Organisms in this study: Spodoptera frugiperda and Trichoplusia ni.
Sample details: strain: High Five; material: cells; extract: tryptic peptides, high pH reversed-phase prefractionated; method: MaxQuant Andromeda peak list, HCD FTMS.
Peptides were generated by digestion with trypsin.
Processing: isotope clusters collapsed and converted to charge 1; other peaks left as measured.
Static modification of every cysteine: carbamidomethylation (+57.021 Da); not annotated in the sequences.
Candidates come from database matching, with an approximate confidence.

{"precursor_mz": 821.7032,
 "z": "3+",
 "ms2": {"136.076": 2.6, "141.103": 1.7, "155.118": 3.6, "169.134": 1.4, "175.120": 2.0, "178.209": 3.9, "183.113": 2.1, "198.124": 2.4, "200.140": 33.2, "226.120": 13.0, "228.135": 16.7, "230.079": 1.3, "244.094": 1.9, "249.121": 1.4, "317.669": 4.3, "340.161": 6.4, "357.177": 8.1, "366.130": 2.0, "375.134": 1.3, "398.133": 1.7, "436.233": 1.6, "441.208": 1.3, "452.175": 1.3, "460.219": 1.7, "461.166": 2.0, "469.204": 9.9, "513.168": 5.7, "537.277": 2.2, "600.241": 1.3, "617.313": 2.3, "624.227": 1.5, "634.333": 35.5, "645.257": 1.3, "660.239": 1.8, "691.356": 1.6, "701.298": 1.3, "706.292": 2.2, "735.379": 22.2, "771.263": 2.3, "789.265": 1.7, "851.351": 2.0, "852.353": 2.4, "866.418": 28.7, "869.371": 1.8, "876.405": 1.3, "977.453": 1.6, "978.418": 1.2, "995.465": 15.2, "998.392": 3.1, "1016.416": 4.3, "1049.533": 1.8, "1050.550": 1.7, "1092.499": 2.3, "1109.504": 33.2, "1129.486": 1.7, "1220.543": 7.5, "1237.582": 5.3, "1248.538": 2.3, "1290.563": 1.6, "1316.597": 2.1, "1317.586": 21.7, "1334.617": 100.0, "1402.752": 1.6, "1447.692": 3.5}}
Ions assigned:
175.12 → y1
436.23 → y3
537.28 → y4
634.33 → y5
317.67 → y5++
735.38 → y6
866.42 → y7
995.47 → y8
1109.50 → y9
1237.58 → y10
1334.62 → y11
1447.69 → y12
228.14 → b2
357.18 → b3
706.29 → b6
869.37 → b7
1016.42 → b8
1129.49 → b9
617.31 → y5-NH3
977.45 → y8-H2O
978.42 → y8-NH3
1220.54 → y10-NH3
1316.60 → y11-H2O
1317.59 → y11-NH3
851.35 → b7-H2O
852.35 → b7-NH3
998.39 → b8-H2O
200.14 → a2
198.12 → int. PQ-CO
226.12 → int. PQ
244.09 → int. NE
340.16 → int. PQN
366.13 → int. DSY
375.13 → int. NEM
460.22 → int. PTNF
469.20 → int. PQNE
513.17 → int. DSYM(+15.99)
600.24 → int. PQNEM
701.30 → int. PQNEMT
136.08 → imm(Y)
Match: NIEFDSYM(+15.99)IPQNEMTPTNFR
Certainty: confident, 99%
Matched intensity: 90%; Bond coverage: 15 of 19; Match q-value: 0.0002; Neutral mass: 2462.088 Da